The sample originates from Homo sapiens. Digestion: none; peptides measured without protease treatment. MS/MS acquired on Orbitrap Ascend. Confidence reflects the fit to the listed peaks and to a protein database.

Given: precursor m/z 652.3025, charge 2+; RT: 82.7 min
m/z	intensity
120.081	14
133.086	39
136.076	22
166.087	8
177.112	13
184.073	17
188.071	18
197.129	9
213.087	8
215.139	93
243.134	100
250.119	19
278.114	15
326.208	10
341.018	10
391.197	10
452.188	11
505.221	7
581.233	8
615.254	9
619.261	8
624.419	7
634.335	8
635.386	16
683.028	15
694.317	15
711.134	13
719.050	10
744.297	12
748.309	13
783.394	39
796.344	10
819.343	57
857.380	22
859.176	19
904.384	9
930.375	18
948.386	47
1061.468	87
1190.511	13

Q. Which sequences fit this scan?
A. LEIEAENHYW
Certainty: 99%
Competing matches: none in contention

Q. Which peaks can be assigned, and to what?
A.
136.076 → immonium Y
215.139 → a2
243.134 → b2
452.188 → AENH internal
505.221 → y3
619.261 → y4
748.309 → y5
819.343 → y6
930.375 → y7-H2O
948.386 → y7
1061.468 → y8
1190.511 → y9

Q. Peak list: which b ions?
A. b2.

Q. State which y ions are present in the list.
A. y3, y4, y5, y6, y7, y8 and y9.

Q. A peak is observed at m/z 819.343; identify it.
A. m/z: 819.343 | Ion: y6 | Description: the last 6 residues (AENHYW), charge 1+

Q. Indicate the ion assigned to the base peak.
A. The peak at m/z 243.134 belongs to b2, i.e. the first 2 residues (LE), charge 1+.